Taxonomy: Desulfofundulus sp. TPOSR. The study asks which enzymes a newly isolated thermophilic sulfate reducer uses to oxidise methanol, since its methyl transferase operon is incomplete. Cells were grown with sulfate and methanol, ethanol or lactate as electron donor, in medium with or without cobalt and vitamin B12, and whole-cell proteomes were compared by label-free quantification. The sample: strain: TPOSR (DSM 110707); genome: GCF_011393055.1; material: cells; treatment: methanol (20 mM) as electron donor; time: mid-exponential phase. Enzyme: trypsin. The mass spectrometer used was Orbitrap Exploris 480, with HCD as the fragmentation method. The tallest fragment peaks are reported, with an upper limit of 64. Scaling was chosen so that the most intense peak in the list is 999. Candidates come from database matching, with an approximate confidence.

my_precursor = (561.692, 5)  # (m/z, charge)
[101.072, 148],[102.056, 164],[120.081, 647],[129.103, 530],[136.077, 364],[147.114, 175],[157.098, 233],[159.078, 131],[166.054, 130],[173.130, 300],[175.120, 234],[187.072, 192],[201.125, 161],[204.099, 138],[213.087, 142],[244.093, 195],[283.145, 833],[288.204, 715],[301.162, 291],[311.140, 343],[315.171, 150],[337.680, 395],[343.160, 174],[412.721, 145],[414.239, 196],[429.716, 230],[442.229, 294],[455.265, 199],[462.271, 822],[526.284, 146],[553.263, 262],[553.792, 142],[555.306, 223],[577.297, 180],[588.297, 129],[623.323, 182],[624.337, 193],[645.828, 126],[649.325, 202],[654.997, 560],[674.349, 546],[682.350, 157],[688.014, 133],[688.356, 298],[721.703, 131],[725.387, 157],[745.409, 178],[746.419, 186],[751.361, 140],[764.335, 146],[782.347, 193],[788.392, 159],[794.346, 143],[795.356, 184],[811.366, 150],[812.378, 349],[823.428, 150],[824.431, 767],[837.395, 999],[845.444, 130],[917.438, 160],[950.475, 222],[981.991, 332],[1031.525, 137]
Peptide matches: {"VGEGVVTTVGSAESHKHVLENPDSISR": "fairly high, 90%"}
Formula: C118H194N36O43; Theoretical neutral mass: 2803.4100 Da; Matched intensity: 35%; Residues the ladder does not order: V1-G2, E3-G4, V6-T7, G10-L19, S24-S26
Peak identities: y4+ = 462.27; y18+++ = 655.00; y6+ = 674.35; a2+ = 129.10; y6++ = 337.68; y18++ = 981.99; b5+ = 442.23; y1+ = 175.12; b2+ = 157.10; a5+ = 414.24; internal-GEG = 244.09; b7-H2O+ = 624.34; y5+ = 577.30; b4+ = 343.16; Imm-E = 102.06; y8+ = 917.44; y7+ = 788.39; b8-H2O+ = 725.39; a4+ = 315.17; y19++ = 1031.53; y19+++ = 688.01; y20+++ = 721.70